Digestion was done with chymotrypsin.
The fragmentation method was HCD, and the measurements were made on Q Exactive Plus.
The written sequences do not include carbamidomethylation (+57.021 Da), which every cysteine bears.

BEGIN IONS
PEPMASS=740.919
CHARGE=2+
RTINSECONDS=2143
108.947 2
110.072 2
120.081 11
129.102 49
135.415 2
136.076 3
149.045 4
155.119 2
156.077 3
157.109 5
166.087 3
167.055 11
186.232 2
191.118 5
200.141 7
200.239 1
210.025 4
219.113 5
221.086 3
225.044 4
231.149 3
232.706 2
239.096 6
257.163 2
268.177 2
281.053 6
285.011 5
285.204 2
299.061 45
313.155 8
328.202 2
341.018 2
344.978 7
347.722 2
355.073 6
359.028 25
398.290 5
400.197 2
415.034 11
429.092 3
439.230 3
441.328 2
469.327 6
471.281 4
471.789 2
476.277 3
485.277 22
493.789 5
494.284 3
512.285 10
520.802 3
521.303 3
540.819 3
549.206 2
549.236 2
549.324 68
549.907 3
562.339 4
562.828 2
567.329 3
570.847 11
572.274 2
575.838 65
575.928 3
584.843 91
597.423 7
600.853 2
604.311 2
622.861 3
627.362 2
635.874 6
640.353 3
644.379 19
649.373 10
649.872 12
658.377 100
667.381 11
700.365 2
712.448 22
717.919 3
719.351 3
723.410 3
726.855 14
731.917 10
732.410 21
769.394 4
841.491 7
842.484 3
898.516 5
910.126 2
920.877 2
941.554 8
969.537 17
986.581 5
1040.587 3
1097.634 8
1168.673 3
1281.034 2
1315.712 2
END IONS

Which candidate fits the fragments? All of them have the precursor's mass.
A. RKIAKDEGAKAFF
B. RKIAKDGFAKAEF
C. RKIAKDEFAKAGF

RKIAKDEGAKAFF, labeled A.

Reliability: 0.99
Peak labels: imm. F (120.081); y1 (166.087); internal-AF-CO (191.118); internal-AK (200.141); internal-AF (219.113); internal-GAK (257.163); b2-NH3 (268.177); b2 (285.204); y2 (313.155); b6-H2O++ (347.722); b3 (398.290); a4 (441.328); b4 (469.327); b9-H2O++ (476.277); b9++ (485.277); y4 (512.285); b10-NH3++ (540.819); b10++ (549.324); b11-H2O++ (575.838); b11++ (584.843); b5 (597.423); y6 (640.353); b12-H2O++ (649.373); b12-NH3++ (649.872); b12++ (658.377); b6 (712.448); parent-H2O++ (731.917); parent-NH3++ (732.410); y7 (769.394); b7 (841.491); b8 (898.516); a9 (941.554); b9 (969.537); b10 (1097.634); b11 (1168.673)